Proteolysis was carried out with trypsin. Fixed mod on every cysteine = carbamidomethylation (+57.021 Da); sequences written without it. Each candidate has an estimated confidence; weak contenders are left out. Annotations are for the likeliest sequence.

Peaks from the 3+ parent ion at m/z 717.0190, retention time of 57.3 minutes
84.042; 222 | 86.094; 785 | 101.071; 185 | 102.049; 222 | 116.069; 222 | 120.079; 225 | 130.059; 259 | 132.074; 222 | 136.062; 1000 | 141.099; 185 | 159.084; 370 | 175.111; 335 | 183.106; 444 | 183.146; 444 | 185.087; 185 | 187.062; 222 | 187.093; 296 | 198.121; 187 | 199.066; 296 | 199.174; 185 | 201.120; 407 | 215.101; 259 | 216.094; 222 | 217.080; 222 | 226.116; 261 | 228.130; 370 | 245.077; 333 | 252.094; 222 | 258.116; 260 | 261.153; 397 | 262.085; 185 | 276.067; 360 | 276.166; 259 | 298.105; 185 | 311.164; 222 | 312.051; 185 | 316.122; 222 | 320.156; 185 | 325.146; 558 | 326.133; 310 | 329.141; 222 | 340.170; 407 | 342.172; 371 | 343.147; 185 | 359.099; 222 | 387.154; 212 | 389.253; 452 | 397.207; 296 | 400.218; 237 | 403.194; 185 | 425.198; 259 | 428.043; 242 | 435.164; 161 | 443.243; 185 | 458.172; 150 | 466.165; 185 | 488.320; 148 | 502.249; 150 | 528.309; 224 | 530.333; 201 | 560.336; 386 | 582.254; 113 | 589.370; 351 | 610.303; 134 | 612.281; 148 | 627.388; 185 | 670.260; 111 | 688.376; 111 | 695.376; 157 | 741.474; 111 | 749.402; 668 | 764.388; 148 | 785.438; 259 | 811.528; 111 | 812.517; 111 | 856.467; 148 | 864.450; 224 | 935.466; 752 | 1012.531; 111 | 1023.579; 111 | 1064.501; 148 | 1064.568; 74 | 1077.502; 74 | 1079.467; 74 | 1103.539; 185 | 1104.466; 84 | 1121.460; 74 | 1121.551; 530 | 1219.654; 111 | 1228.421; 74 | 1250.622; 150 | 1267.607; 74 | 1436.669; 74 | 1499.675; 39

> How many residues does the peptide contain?
19 amino acid residues.

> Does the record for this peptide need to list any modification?
No, there is none to report.

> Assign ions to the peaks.
L/I immonium 86.094, y8 935.466, y6 749.402, b3-H2O 325.146, y10 1121.551, y3 389.253, b2 228.130, y5 589.370, b3-NH3 326.133, y2 276.166, b4-NH3 425.198, y7 864.450, int(EGEA) 387.154, a1 101.071, y10-H2O 1103.539, b7-H2O 695.376, y11 1250.622, y4 488.320, y9 1064.501, y10-NH3 1104.466, b12-H2O 1267.607, y12 1436.669

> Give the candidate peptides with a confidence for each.
QVDVLSAWEGEADCTVITR [high]

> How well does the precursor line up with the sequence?
Computed m/z 717.0125, giving +9.0 ppm error.

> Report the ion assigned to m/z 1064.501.
The ion at m/z 1064.501 is y9, corresponding to the last 9 residues (EADCTVITR), charge 1+.

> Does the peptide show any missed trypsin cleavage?
No missed sites.